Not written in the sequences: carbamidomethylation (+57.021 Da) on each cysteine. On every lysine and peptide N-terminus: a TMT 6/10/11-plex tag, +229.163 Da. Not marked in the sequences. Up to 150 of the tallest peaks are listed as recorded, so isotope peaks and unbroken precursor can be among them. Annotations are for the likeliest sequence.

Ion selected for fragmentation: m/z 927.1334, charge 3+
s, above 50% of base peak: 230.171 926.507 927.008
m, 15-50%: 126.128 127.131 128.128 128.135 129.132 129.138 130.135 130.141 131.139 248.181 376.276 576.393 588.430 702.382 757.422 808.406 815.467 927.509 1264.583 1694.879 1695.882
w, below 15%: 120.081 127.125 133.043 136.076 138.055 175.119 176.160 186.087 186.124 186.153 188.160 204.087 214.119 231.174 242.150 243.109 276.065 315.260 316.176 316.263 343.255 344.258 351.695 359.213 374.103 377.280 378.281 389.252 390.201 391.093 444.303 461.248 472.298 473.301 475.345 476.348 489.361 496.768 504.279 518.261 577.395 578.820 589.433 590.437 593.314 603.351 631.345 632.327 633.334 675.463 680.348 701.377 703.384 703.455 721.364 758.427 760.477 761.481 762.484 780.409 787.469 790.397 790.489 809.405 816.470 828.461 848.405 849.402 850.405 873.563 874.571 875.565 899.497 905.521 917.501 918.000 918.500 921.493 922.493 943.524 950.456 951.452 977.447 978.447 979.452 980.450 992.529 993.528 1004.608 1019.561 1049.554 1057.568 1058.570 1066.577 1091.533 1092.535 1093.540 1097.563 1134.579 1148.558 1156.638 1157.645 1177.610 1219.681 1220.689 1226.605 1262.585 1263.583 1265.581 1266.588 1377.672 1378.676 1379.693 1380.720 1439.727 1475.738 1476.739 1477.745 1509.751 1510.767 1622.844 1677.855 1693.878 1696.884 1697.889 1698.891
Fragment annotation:
* 175.119 = y1
* 389.252 = y3
* 504.279 = y4
* 603.351 = y5
* 757.422 = y7
* 828.461 = y8
* 899.497 = y9
* 359.213 = b1
* 593.314 = b3
* 680.348 = b4
* 808.406 = b5
* 921.493 = b6
* 992.529 = b7
* 1049.554 = b8
* 1177.610 = b9
* 186.124 = y3-H2O++
* 1097.563 = y11-CH4SO
* 1226.605 = y12-CH4SO
* 1439.727 = y14-CH4SO
* 790.397 = b5-H2O
* 780.409 = a5
* 120.081 = immonium F
* 230.171 = intact tag
* 126.128 = tag reporter
* 127.125 = tag reporter
* 127.131 = tag reporter
* 128.128 = tag reporter
* 128.135 = tag reporter
* 129.132 = tag reporter
* 129.138 = tag reporter
* 130.135 = tag reporter
* 130.141 = tag reporter
* 131.139 = tag reporter
* 231.174 = intact tag isotope
* 758.427 = y7 isotope
* 809.405 = b5 isotope
* 922.493 = b6 isotope
* 993.528 = b7 isotope
Ranked matches:
- EFSSQLAGQVNVEM(+15.99)DAAPGVDLTR (99%)
Modifications: oxidation on M14
Molecular formula: C115[13C]4H192N31[15N]O42S
Theoretical neutral mass: 2778.3697 Da
Precursor mass error: +3.1 ppm
Explained intensity: 31%
Protein match: Keratin, type I cytoskeletal 15 (KRT15, P19012)
Protein's organism: Homo sapiens
Observed mass: 2778.378 Da
Order not shown by the fragments: F2-S3, V10-D15, P18-G19, L22-T23
Looks chimeric with: CQLALQNVCDDVDNDDVSLK/3 at m/z 927.13, with y1 376.276, y2 489.361, b2 518.261, y3 576.393, b3 631.345, y4 675.463, b4 702.382, y5 790.489, b5 815.467, y6 905.521, b6 943.524, y7 1019.561, b7 1057.568, b8 1156.638

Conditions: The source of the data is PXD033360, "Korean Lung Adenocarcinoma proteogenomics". The analysed material came from Homo sapiens. The enzyme used for digestion was trypsin. Acquired on Q Exactive with HCD.